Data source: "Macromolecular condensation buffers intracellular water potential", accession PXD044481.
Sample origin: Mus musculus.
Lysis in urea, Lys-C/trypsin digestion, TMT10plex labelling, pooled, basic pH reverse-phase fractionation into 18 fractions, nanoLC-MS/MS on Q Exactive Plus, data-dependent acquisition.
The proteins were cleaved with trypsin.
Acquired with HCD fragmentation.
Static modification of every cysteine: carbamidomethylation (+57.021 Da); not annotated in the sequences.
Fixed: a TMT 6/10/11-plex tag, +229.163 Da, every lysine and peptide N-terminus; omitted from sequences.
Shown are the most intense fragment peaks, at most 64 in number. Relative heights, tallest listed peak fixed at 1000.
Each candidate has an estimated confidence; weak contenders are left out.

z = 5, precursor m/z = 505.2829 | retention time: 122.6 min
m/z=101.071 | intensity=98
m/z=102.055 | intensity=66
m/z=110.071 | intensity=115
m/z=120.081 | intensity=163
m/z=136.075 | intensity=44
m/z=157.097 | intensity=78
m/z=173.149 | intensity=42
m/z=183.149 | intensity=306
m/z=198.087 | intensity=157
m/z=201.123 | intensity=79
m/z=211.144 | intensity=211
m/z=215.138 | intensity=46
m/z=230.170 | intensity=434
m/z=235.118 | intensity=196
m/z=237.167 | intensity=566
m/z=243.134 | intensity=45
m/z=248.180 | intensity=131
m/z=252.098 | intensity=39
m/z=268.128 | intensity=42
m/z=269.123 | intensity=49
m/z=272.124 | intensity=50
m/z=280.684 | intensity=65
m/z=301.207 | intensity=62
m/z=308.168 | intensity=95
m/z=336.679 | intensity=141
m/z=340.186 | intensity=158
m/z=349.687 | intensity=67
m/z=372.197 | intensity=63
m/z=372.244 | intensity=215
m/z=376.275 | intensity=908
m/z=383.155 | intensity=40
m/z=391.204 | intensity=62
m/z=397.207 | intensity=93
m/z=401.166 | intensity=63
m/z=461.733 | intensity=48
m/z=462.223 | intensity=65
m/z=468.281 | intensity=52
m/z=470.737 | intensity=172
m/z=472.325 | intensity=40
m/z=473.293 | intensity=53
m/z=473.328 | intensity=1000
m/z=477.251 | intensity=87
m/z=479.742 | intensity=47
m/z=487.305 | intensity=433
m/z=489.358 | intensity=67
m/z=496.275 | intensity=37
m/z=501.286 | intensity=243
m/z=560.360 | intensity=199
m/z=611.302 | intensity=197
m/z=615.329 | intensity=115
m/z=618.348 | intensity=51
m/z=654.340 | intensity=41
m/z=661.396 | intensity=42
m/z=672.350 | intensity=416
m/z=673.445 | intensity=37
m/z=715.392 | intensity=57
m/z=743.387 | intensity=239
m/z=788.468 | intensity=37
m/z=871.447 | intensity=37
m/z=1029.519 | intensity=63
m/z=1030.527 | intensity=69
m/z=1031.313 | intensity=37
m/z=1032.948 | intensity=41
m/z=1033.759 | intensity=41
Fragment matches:
376.275,y1
473.328,y2
237.167,y2²⁺
560.360,y3
280.684,y3²⁺
673.445,y4
788.468,y5
301.207,b1
372.244,b2
501.286,b3
615.329,b4
672.350,b5
743.387,b6
871.447,b7
1029.519,b9
654.340,b5-H2O
473.293,a3
715.392,a6
157.097,internal GV
183.149,internal PL-CO
201.123,internal IS
211.144,internal PL
215.138,internal LE-CO
243.134,internal LE
272.124,internal GVD
340.186,internal PLE
397.207,internal PLEG
401.166,internal EGVD
496.275,internal PLEGV
611.302,internal PLEGVD
101.071,imm(Q)
102.055,imm(E)
230.170,intact tag
1030.527,b9 isotope
Peptide candidates: {"AAENGAQSAPLPLEGVDISPK": "99%"}
Molecular formula: C105[13C]8H186N26[15N]2O36; Precursor error: -0.5 ppm; Intensity explained: 71%; Protein: Peptidyl-prolyl cis-trans isomerase FKBP4 (Fkbp4, P30416); Position in protein: 8-28; Species: Mus musculus; Neutral mass: 2521.378 Da